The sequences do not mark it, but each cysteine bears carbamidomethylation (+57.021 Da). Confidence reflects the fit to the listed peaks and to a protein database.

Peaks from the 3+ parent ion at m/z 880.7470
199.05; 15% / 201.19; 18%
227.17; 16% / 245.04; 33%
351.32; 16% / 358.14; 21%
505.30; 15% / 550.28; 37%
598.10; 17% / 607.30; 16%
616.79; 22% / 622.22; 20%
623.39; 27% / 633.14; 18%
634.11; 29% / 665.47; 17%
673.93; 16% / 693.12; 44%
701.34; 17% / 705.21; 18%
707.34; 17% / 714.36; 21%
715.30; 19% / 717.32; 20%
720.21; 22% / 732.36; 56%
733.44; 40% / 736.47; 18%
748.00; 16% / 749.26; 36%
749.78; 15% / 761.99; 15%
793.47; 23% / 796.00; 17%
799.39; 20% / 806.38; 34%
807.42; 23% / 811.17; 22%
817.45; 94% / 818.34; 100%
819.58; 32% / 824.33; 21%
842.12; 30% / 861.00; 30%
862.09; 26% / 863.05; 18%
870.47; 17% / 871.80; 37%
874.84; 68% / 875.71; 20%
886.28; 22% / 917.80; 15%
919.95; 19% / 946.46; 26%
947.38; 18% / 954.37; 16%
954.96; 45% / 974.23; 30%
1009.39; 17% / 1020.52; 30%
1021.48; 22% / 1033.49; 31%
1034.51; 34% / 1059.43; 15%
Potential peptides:
* DEIFQVHWSPHN[Deamidated]ETILASSGTDR	90%
PTMs: deamidation on N12; Molecular formula: C115H170N32O40; Monoisotopic mass: 2639.2252 Da; Precursor error: -2.3 ppm; Backbone bonds with an ion: 11 of 22; From protein: Histone-binding protein RBBP7 (Rbbp7, Q60973); Observed mass: 2639.219 Da
Fragment matches:
m/z 622.22: y6
m/z 806.38: y8
m/z 1020.52: y10
m/z 701.34: y13 2+
m/z 749.78: y14 2+
m/z 793.47: y15 2+
m/z 954.96: y17 2+
m/z 761.99: y20 3+
m/z 245.04: b2
m/z 358.14: b3
m/z 505.30: b4
m/z 732.36: b6
m/z 811.17: b13 2+
m/z 974.23: b16 2+
m/z 714.36: b6-H2O
m/z 633.14: b5 or y12 2+
m/z 874.84: p-H2O 3+
m/z 807.42: y8 13C
m/z 1021.48: y10 13C

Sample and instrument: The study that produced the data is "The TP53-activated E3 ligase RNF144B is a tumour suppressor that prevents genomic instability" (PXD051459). The sample was sourced from Mus musculus. Sample details: material: oncogene-expressing (E1A, HRas G12V) mouse embryonic fibroblasts; genotype: Rnf144b knockdown (shRNA); medium: DMEM with 10% FBS. The protease here was trypsin. Peptides were fragmented with HCD and the spectra were recorded on Orbitrap Eclipse. The fragment scans are low resolution (about ±0.5 m/z).